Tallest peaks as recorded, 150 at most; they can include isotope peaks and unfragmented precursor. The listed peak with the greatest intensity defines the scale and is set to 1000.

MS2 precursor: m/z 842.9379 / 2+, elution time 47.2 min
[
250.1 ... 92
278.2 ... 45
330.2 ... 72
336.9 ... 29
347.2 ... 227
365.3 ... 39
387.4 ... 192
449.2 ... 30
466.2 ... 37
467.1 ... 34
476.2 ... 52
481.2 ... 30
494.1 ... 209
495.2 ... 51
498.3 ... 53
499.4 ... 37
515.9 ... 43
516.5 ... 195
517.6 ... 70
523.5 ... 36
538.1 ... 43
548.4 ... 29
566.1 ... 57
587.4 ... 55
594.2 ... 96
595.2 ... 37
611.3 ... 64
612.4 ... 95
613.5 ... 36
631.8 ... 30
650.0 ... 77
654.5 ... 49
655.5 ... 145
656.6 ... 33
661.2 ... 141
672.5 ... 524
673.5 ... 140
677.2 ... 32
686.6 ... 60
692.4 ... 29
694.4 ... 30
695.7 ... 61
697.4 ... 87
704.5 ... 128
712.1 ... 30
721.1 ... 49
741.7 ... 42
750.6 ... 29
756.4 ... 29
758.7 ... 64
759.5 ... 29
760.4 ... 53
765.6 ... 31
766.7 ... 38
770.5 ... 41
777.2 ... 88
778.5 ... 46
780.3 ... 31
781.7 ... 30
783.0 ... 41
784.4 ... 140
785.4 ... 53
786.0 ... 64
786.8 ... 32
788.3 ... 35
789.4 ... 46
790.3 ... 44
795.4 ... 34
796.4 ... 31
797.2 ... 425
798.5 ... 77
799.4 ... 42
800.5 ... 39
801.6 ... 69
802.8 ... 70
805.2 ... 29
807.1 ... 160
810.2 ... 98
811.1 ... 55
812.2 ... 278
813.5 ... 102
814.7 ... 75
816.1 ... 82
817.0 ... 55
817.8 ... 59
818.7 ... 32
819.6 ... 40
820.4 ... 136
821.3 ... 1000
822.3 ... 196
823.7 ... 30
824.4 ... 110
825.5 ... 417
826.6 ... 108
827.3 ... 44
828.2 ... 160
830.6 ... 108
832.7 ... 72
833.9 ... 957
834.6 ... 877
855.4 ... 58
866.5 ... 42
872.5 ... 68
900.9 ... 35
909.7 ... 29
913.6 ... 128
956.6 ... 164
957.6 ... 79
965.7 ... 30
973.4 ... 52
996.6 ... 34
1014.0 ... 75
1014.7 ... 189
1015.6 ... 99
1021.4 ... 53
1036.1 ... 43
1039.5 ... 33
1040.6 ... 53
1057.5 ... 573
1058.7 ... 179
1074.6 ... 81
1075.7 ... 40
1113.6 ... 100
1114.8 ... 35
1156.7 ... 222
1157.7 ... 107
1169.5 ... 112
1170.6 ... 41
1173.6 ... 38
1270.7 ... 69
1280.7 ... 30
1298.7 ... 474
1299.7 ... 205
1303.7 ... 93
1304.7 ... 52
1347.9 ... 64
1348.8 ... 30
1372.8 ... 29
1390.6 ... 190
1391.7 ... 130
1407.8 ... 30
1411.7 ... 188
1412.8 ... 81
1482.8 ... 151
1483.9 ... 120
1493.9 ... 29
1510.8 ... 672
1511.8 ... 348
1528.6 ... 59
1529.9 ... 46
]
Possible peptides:
1. [Carbamidomethyl]-GYSFVTTAEREIVR (leaning, 65%)
Observed mass: 1683.861 Da
Assignments:
  250.1 a2
  278.2 b2
  347.2 b3-H2O
  365.3 b3
  387.4 y3
  498.3 y4-H2O
  516.5 y4
  517.6 y4 isotope
  611.3 b5
  654.5 y5-H2O
  655.5 y5-NH3
  656.6 y5-NH3 isotope
  661.2 y11++
  672.5 y5
  673.5 y5 isotope
  694.4 b6-H2O
  704.5 y12++
  784.4 y6-NH3
  785.4 y6-NH3 isotope
  795.4 b7-H2O
  801.6 y6
  813.5 b7
  833.9 precursor-H2O++
  866.5 b8-H2O
  872.5 y7
  956.6 y8-NH3
  957.6 y8-NH3 isotope
  1074.6 y9
  1075.7 y9 isotope
  1156.7 y10-NH3
  1157.7 y10-NH3 isotope
  1169.5 b10
  1170.6 b10 isotope
  1173.6 y10
  1270.7 a11
  1280.7 b11-H2O
  1298.7 b11
  1299.7 b11 isotope
  1303.7 y11-NH3
  1304.7 y11-NH3 isotope
  1407.8 y12
  1411.7 b12
  1412.8 b12 isotope
  1510.8 b13
  1511.8 b13 isotope

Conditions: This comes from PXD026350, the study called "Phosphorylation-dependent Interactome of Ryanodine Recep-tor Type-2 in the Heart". Species: Mus musculus. Recorded for this sample: material: heart ventricle lysate; treatment: no antibody (beads only). Proteolytic enzyme: trypsin. Peptides were fragmented with CID and the spectra were recorded on LTQ Orbitrap Discovery. Fragments were measured at unit resolution, so match them within 0.5 m/z.